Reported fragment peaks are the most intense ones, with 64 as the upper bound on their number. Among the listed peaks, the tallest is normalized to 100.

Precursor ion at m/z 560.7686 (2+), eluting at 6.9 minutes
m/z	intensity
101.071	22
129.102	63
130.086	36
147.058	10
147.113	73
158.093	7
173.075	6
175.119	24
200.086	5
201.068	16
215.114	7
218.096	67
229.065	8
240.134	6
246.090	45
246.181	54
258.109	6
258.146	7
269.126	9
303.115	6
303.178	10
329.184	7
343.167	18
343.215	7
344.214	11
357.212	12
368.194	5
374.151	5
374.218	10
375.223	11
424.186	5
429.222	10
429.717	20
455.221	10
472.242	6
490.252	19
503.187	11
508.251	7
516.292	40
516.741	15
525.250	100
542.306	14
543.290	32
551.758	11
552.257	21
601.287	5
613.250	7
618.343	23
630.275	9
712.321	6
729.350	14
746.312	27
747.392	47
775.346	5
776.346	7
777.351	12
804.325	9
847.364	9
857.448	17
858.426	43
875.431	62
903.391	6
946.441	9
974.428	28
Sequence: AC(pam)QEKDEVK, 0.90
Formula: C45H77N13O18S; Bonds covered: 8 of 8; Source protein: L-glutamate gamma-semialdehyde dehydrogenase (Amuc_2066, B2UPA5); Taxon: Akkermansia muciniphila; Measured neutral mass: 1119.523 Da
Peaks accounted for:
  101.071 imm. Q
  129.102 y1-H2O+
  130.086 y1-NH3+
  147.113 y1+
  218.096 a2+
  240.134 int. EK-H2O
  246.090 b2+
  246.181 y2+
  258.109 int. QE
  258.146 int. EK
  357.212 y3-H2O+
  374.151 b3+
  375.223 y3+
  429.222 y7-H2O++
  429.717 y7-NH3++
  472.242 y4-H2O+
  490.252 y4+
  503.187 b4+
  516.741 y8-NH3++
  525.250 y8++
  551.758 precursor-H2O++
  552.257 precursor-NH3++
  618.343 y5+
  746.312 b6+
  747.392 y6+
  857.448 y7-H2O+
  858.426 y7-NH3+
  875.431 y7+
  974.428 b8+

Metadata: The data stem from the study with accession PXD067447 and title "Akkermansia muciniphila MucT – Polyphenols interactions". Species: Akkermansia muciniphila ATCC BAA-835. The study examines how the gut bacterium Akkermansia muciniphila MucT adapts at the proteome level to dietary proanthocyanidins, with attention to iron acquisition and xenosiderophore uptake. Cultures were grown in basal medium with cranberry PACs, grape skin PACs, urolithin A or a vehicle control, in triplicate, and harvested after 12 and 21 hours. Sample conditions: strain: MucT (ATCC BAA-835); material: cells; medium: basal medium; treatment: vehicle control; time: 21 h. Protease used: trypsin. Acquisition details: instrument Orbitrap Exploris 480, fragmentation HCD.